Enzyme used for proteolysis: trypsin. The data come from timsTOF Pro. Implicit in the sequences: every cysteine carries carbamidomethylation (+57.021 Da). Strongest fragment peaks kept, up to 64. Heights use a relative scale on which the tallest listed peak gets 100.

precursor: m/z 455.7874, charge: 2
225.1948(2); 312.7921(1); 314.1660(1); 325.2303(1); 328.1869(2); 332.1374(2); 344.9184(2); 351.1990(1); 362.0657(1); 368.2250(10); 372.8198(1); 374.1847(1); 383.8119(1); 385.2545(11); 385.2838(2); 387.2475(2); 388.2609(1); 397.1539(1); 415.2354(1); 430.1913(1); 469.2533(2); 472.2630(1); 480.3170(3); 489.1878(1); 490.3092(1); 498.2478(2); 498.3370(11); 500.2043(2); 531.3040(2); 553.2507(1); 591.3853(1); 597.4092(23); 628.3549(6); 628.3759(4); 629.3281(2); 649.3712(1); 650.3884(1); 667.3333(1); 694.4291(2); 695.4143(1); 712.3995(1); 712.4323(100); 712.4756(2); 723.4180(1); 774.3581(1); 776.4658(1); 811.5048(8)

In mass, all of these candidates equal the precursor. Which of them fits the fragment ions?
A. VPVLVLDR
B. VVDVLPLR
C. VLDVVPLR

B

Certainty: confident
What each peak is: 385.2545 = y(3), 498.3370 = y(4), 597.4092 = y(5), 712.4323 = y(6), 811.5048 = y(7), 314.1660 = b(3), 368.2250 = y(3)-NH3, 694.4291 = y(6)-H2O, 695.4143 = y(6)-NH3, 328.1869 = internal-DVL